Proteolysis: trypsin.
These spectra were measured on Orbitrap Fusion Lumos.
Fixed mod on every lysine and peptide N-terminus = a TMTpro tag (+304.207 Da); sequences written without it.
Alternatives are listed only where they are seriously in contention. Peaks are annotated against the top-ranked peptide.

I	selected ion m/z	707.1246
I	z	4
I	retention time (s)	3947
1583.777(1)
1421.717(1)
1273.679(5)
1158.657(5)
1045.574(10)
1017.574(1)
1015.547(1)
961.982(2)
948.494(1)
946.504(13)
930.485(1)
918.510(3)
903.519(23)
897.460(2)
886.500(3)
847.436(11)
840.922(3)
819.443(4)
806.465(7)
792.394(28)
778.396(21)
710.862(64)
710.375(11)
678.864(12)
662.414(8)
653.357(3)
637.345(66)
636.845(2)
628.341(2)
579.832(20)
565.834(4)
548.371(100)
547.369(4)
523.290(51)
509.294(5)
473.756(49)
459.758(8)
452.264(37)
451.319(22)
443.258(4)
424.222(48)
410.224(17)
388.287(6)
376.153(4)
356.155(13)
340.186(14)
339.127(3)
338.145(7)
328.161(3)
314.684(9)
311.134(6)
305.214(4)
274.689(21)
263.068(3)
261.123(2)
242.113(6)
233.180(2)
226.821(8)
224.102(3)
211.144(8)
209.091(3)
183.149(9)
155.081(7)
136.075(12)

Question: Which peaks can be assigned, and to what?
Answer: 451.319 y1+, 548.371 y2+, 274.689 y2++, 662.414 y3+, 806.465 y5+, 903.519 y6+, 452.264 y6++, 653.357 b3+, 710.375 b4+, 847.436 b5+, 424.222 b5++, 946.504 b6+, 473.756 b6++, 1045.574 b7+, 523.290 b7++, 1158.657 b8+, 579.832 b8++, 1273.679 b9+, 637.345 b9++, 710.862 b10++, 1583.777 b11+, 792.394 b11++, 840.922 b12++, 897.460 b13++, 961.982 b14++, 886.500 y6-NH3+, 443.258 y6-H2O++, 628.341 b9-H2O++, 819.443 a5+, 918.510 a6+, 1017.574 a7+, 155.081 int. PG, 183.149 int. PL-CO, 211.144 int. PL, 224.102 int. PGS-H2O, 242.113 int. PGS, 261.123 int. YP, 263.068 int. DM(+15.99), 340.186 int. PLE, 356.155 int. PGSN, 376.153 int. IDM(+15.99), 136.075 immonium Y, 305.214 intact tag

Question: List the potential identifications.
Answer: GQYGHVVIDM(+15.99)YPLEPGSNPK
Conf.: confident, 99%

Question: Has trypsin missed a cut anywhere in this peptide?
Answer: Missed cleavages: none.

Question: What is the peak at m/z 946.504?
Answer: m/z 946.504 is labelled b6+, which refers to the first 6 residues (GQYGHV), charge 1+.

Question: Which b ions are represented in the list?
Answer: b3, b4, b5, b6, b7, b8, b9, b10, b11, b12, b13 and b14.